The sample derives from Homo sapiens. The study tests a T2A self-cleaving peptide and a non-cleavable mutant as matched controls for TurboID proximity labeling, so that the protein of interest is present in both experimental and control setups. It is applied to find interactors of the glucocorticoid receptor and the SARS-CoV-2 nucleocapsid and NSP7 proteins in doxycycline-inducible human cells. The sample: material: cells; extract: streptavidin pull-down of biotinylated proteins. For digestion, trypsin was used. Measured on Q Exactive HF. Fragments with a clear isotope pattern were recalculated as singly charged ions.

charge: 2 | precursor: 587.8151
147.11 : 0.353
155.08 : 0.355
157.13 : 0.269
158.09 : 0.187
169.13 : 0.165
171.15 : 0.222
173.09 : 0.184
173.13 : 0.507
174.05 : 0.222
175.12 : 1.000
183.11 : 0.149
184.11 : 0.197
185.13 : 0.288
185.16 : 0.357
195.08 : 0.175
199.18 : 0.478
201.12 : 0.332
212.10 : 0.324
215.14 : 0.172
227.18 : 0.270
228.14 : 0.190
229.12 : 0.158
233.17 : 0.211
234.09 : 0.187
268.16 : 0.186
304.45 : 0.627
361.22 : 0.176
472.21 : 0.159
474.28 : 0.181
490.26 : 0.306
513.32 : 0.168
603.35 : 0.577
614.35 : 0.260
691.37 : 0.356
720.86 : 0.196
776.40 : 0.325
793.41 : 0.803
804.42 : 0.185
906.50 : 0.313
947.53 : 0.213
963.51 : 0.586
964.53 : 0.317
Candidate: NPGLW(kyn)LESVR, 90%
PTMs: oxidation to kynurenine on W5
Molecular formula: C52H83N15O16
Share of listed intensity explained: 40%
Backbone bonds with an ion: 7 of 9
Organism: Homo sapiens
Order not fixed by the main ion series: N1-P2, S8-V9
Peak labels:
147.11 : 0.353 <?>
155.08 : 0.355 <?>
157.13 : 0.269 <?>
158.09 : 0.187 <y1-17>
169.13 : 0.165 <?>
171.15 : 0.222 <?>
173.09 : 0.184 <?>
173.13 : 0.507 <?>
174.05 : 0.222 <?>
175.12 : 1.000 <y1>
183.11 : 0.149 <?>
184.11 : 0.197 <a2>
185.13 : 0.288 <?>
185.16 : 0.357 <?>
195.08 : 0.175 <b2-17>
199.18 : 0.478 <?>
201.12 : 0.332 <?>
212.10 : 0.324 <b2>
215.14 : 0.172 <?>
227.18 : 0.270 <?>
228.14 : 0.190 <?>
229.12 : 0.158 <?>
233.17 : 0.211 <?>
234.09 : 0.187 <?>
268.16 : 0.186 <int(PGL)>
304.45 : 0.627 <?>
361.22 : 0.176 <y3>
472.21 : 0.159 <?>
474.28 : 0.181 <?>
490.26 : 0.306 <y4>
513.32 : 0.168 <?>
603.35 : 0.577 <y5>
614.35 : 0.260 <?>
691.37 : 0.356 <?>
720.86 : 0.196 <?>
776.40 : 0.325 <y6-17>
793.41 : 0.803 <y6>
804.42 : 0.185 <?>
906.50 : 0.313 <y7>
947.53 : 0.213 <?>
963.51 : 0.586 <y8>
964.53 : 0.317 <?>